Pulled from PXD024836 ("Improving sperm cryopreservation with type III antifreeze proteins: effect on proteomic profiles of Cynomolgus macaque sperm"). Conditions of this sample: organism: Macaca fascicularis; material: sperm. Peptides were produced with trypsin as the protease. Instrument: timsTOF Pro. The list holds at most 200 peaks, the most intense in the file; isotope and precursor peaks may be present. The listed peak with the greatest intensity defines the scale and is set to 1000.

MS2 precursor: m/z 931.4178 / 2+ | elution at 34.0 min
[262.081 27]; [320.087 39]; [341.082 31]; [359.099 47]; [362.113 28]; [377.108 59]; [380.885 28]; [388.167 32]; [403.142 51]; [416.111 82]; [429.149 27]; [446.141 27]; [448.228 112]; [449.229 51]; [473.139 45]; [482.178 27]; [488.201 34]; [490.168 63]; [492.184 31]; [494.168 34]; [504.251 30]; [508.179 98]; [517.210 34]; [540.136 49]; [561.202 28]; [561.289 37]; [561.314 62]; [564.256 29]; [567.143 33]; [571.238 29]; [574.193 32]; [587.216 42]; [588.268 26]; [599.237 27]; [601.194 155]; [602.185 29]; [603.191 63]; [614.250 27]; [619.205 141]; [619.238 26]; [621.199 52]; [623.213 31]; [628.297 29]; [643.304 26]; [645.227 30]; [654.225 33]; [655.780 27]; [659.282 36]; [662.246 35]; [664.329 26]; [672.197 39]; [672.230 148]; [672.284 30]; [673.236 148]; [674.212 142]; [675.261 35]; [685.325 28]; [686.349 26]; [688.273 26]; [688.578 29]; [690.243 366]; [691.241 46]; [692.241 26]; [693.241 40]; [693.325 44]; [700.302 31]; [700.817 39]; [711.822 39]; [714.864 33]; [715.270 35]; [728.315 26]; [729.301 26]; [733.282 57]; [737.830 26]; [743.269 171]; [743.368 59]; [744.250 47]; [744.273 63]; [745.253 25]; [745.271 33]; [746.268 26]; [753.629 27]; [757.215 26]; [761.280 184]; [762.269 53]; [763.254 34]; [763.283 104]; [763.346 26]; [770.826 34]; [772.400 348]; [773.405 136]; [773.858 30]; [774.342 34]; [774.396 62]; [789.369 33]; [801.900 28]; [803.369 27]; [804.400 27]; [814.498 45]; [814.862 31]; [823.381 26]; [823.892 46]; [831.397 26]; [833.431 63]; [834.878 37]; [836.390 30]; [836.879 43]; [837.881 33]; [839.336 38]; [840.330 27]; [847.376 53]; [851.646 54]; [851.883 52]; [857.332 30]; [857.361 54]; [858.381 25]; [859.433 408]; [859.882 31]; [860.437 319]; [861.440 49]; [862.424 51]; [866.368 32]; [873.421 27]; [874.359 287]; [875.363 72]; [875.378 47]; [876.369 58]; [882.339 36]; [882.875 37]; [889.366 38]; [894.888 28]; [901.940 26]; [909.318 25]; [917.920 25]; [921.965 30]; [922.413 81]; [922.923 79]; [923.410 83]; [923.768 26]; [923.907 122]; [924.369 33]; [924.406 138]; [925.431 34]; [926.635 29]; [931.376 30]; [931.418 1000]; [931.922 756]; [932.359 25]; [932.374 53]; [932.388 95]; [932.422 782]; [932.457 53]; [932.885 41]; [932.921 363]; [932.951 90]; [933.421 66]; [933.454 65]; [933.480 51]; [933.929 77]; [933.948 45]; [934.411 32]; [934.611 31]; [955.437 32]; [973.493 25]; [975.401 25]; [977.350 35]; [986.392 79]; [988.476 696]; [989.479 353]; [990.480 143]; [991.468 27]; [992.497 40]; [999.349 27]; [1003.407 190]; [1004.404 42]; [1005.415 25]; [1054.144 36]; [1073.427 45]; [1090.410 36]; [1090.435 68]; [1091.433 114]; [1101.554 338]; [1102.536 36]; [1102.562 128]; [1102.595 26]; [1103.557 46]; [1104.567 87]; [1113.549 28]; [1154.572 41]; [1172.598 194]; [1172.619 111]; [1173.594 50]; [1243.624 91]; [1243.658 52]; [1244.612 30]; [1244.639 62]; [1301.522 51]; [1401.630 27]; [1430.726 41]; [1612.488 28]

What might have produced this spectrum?
ESC(cam)GGQAAIESPNLC(cam)LR - 0.99

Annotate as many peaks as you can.
359.099 is b_3-H2O; 377.108 is b_3; 416.111 is b_4-H2O; 448.228 is y_3; 449.229 is y_3 13C; 473.139 is b_5-H2O; 561.314 is y_4; 601.194 is b_6-H2O; 602.185 is b_6-NH3; 619.205 is b_6; 662.246 is a_7; 672.230 is b_7-H2O; 686.349 is y_12++; 690.243 is b_7; 691.241 is b_7 13C; 692.241 is b_7 13C2; 714.864 is y_13++; 733.282 is a_8; 743.269 is b_8-H2O; 743.368 is y_14++; 744.250 is b_8-NH3; 744.273 is b_8-H2O 13C; 745.253 is b_8-NH3 13C; 745.271 is b_8-H2O 13C2; 746.268 is b_8-H2O 13C3; 761.280 is b_8; 772.400 is y_6; 773.405 is y_6 13C; 814.862 is y_15-NH3++; 823.381 is y_15++; 857.332 is b_9-NH3; 858.381 is y_16-NH3++; 859.433 is y_7; 860.437 is y_7 13C; 861.440 is y_7 13C2; 874.359 is b_9; 875.363 is b_9 13C; 876.369 is b_9 13C2; 922.413 is precursor-H2O++; 931.418 is precursor++; 931.922 is precursor++ 13C; 986.392 is b_10-NH3; 988.476 is y_8; 989.479 is y_8 13C; 990.480 is y_8 13C2; 1003.407 is b_10; 1004.404 is b_10 13C; 1005.415 is b_10 13C2; 1073.427 is b_11-NH3; 1090.435 is b_11; 1101.554 is y_9; 1102.562 is y_9 13C; 1103.557 is y_9 13C2; 1154.572 is y_10-H2O; 1172.619 is y_10; 1243.624 is y_11; 1301.522 is b_13

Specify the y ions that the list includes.
y3, y4, y6, y7, y8, y9, y10, y11, y12, y13, y14 and y15.

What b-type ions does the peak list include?
b3, b6, b7, b8, b9, b10, b11 and b13.

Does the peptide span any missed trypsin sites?
None were missed.

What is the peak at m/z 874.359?
The signal at m/z 874.359 is annotated b_9: the first 9 residues (ESCGGQAAI), charge 1+.